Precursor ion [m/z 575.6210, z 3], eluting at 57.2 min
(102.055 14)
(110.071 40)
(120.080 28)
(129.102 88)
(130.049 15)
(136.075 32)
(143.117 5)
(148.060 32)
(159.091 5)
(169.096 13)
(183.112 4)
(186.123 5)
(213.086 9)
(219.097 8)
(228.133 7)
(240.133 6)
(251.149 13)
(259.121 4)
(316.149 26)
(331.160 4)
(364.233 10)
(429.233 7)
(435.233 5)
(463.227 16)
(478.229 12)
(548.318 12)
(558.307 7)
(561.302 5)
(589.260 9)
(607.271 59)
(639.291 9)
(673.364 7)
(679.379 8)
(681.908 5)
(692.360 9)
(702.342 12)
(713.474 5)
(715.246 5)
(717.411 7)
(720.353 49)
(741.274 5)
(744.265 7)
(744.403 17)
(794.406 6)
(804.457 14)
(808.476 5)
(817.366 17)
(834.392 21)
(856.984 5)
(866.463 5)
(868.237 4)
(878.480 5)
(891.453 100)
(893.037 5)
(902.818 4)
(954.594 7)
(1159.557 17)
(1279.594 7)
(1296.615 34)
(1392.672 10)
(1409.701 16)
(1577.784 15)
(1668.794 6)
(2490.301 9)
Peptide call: KSDFELNPDLHLPAE [confident]
Formula: C77H117N19O26 | Theoretical neutral mass: 1723.8417 Da | Backbone bonds with an ion: 12 of 14 | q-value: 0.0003 | Protein: Nardilysin (NRDC, A0A3Q1LY70) | Position in protein: 725-739 | Species: Bos taurus | Order not fixed by the main ion series: K1-D3
Annotated peaks: 102.055 [immonium E]; 110.071 [immonium H]; 120.080 [immonium F]; 130.049 [y1-H2O]; 148.060 [y1]; 169.096 [internal-PA]; 213.086 [internal-PD]; 219.097 [y2]; 228.133 [internal-LN]; 251.149 [internal-LH]; 316.149 [y3]; 331.160 [b3]; 364.233 [internal-LHL]; 429.233 [y4]; 463.227 [internal-PDLH]; 478.229 [b4]; 589.260 [b5-H2O]; 607.271 [b5]; 673.364 [internal-PDLHLP]; 679.379 [y6]; 692.360 [a6]; 702.342 [b6-H2O]; 720.353 [b6]; 794.406 [y7]; 817.366 [b7-NH3]; 834.392 [b7]; 891.453 [y8]; 1159.557 [b10]; 1279.594 [b11-NH3]; 1296.615 [b11]; 1392.672 [b12-NH3]; 1409.701 [b12]; 1577.784 [b14]

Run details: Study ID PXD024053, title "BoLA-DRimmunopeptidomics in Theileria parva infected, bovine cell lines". Sample from Bos taurus. Digestion enzyme: none used.